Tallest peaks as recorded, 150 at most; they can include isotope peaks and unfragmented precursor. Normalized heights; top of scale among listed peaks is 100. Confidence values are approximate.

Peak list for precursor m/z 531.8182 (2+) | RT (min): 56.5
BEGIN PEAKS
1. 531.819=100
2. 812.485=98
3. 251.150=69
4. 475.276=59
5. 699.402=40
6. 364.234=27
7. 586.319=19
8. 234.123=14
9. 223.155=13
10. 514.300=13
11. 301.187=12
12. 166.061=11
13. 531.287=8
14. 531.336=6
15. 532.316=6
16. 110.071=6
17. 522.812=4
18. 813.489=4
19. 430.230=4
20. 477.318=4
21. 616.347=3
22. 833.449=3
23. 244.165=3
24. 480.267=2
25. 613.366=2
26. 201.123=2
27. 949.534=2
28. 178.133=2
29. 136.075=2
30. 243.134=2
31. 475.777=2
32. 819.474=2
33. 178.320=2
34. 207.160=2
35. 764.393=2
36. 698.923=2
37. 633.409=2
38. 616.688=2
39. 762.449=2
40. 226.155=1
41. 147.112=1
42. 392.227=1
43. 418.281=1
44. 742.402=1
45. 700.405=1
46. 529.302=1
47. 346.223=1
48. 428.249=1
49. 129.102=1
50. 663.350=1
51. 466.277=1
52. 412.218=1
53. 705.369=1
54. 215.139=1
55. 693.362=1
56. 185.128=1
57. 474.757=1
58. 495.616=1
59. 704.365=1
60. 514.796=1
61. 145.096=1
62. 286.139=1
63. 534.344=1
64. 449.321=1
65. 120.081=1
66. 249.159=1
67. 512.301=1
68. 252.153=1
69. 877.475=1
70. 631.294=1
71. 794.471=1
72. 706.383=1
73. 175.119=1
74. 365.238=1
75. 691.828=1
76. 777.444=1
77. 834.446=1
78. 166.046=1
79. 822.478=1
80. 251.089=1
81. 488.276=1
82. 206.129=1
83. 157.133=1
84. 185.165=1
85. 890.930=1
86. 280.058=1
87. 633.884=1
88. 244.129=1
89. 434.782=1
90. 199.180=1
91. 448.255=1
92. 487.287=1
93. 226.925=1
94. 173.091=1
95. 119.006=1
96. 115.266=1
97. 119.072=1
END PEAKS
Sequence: LHLLGVEGPK
Confidence: almost certain, 99%
Theoretical neutral mass: 1061.6233 Da; Precursor error: -1.4 ppm; Bond coverage: 9 of 9; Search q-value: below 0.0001; Peptide ends: one end was not made by the enzyme
Fragment ions: 147.112 = y1+, 244.165 = y2+, 301.187 = y3+, 430.230 = y4+, 529.302 = y5+, 586.319 = y6+, 699.402 = y7+, 812.485 = y8+, 475.276 = y9++, 251.150 = b2+, 364.234 = b3+, 477.318 = b4+, 534.344 = b5+, 633.409 = b6+, 762.449 = b7+, 819.474 = b8+, 129.102 = y1-H2O+, 226.155 = y2-H2O+, 412.218 = y4-H2O+, 794.471 = y8-H2O+, 346.223 = b3-H2O+, 223.155 = a2+, 449.321 = a4+, 522.812 = precursor-H2O++, 531.819 = precursor++, 286.139 = internal GVE, 110.071 = H immonium, 252.153 = b2+ iso1, 365.238 = b3+ iso1, 475.777 = y9++ iso1, 532.316 = precursor++ iso1, 700.405 = y7+ iso1, 813.489 = y8+ iso1

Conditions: Organisms in this study: Yarrowia lipolytica and Rhodotorula toruloides. Recorded for this sample: strain: IFO0880; material: cells; method: label-free data-dependent acquisition, Orbitrap Fusion Lumos. Peptides were produced with trypsin as the protease. Precursor fragmentation: HCD.